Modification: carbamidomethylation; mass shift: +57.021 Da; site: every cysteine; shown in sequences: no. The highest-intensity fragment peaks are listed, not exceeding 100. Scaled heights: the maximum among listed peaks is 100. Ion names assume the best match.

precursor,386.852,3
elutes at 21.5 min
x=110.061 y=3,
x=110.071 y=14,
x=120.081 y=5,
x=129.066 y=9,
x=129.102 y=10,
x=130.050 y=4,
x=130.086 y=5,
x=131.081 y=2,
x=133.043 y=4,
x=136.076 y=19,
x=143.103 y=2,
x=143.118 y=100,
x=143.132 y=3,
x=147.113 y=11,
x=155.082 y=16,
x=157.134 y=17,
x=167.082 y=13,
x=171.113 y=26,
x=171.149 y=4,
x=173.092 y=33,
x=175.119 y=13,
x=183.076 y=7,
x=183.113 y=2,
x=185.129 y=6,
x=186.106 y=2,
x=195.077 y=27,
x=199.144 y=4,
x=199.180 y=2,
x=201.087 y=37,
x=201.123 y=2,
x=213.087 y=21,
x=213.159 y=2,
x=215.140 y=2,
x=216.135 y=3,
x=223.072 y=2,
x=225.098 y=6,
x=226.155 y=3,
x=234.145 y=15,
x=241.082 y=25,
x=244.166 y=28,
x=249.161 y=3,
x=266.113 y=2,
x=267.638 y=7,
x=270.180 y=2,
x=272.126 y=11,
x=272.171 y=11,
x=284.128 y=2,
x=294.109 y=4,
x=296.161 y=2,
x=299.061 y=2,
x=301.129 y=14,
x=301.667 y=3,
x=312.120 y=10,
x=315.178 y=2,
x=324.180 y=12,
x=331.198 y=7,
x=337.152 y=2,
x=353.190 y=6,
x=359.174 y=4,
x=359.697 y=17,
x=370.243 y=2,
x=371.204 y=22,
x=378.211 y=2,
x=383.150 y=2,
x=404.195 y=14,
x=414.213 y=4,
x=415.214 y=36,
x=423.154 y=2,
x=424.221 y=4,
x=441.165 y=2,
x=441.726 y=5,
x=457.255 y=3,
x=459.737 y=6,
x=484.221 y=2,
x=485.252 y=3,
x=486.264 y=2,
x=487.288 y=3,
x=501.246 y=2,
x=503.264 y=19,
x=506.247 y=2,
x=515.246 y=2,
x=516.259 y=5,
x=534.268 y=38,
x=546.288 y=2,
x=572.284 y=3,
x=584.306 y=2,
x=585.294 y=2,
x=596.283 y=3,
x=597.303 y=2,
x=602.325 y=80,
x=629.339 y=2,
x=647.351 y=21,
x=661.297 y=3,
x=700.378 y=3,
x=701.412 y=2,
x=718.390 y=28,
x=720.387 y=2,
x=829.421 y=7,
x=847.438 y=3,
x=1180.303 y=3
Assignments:
147.113,y1+ +K
234.145,y2+ +S
371.204,y3+ +H
186.106,y3++
534.268,y4+ +Y
267.638,y4++
647.351,y5+ +L
324.180,y5++
718.390,y6+ +A
359.697,y6++
847.438,y7+ +E
424.221,y7++
459.737,y8++ +A
241.082,b2+ +EE[Dehydrated]
312.120,b3+ +A
441.165,b4+ +E
129.102,y1-H2O+
130.086,y1-NH3+
216.135,y2-H2O+
353.190,y3-H2O+
516.259,y4-H2O+
629.339,y5-H2O+
315.178,y5-H2O++
700.378,y6-H2O+
829.421,y7-H2O+
415.214,y7-H2O++
506.247,y9-H2O++
223.072,b2-H2O+
294.109,b3-H2O+
423.154,b4-H2O+
213.087,a2+
284.128,a3+
272.126,int AEA
414.213,int LYH
485.252,int ALYH
501.246,int LYHS
110.071,H immonium
136.076,Y immonium
Candidate: EE[Dehydrated]AEALYHSK - 0.65 / E[Dehydrated]EAEALYHSK - 0.25
Protein: Keratin, type II cytoskeletal 2 epidermal (KRT2, P35908) | Species: Homo sapiens | Neutral mass: 1157.534 Da

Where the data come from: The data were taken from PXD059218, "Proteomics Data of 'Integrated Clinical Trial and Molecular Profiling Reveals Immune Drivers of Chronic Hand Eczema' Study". Source organism: Homo sapiens. Conditions of this sample: material: skin. Digestion enzyme: trypsin. The fragmentation method was HCD, and the measurements were made on Orbitrap Exploris 480.